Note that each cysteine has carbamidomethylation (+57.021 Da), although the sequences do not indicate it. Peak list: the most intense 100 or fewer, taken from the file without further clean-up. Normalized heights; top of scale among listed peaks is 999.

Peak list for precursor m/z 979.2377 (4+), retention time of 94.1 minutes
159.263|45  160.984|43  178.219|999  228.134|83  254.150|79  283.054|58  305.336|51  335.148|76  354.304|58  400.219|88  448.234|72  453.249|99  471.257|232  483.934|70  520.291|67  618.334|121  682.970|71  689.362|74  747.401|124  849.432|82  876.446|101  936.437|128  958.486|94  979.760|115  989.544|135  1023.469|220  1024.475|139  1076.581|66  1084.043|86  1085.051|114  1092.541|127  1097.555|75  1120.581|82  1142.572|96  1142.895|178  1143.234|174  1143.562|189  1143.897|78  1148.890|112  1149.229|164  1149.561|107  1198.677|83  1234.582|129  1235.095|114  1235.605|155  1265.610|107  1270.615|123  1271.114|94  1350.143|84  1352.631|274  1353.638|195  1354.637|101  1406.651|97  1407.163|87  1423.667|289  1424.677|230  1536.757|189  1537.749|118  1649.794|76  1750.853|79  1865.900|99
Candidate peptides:
- ATVQAPGPPGLLDGTADDATTVDTLLASK[GG]SSCAGLLCR: 90%
Modified residues: a diglycine remnant of ubiquitin on K29 | Formula: C163H273N47O60S2 | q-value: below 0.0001 | Source protein: Integrator complex assembly factor BRAT1 (BRAT1, Q6PJG6) | Protein positions: 330-367 | Protein's organism: Homo sapiens
Peak assignments:
y2+	335.148
y3+	448.234
y5+	618.334
y8+	936.437
y9+	1023.469
y10+	1265.610
y11+	1352.631
y12+	1423.667
y13+	1536.757
y16+	1865.900
y18+++	689.362
y19++	1084.043
y22++	1234.582
y26++	1406.651
b4+	400.219
b5+	471.257
b10+	876.446
b11+	989.544
b3-H2O+	254.150
b5-H2O+	453.249
int VQ	228.134
y9+ 13C	1024.475
y22++ 13C	1235.095
y22++ 13C2	1235.605
y11+ 13C	1353.638
y11+ 13C2	1354.637
y26++ 13C	1407.163
y12+ 13C	1424.677
y13+ 13C	1537.749

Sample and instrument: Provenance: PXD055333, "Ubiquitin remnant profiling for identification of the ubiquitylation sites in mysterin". The sample was prepared from Homo sapiens. Sample conditions: strain: HEK293T; material: cells; genotype: mysterin ATPase mutant (K2426A/K2775A) overexpression; extract: K-ε-GG ubiquitin remnant peptide enrichment. The digestion used trypsin. Acquisition: HCD on Orbitrap Fusion Lumos.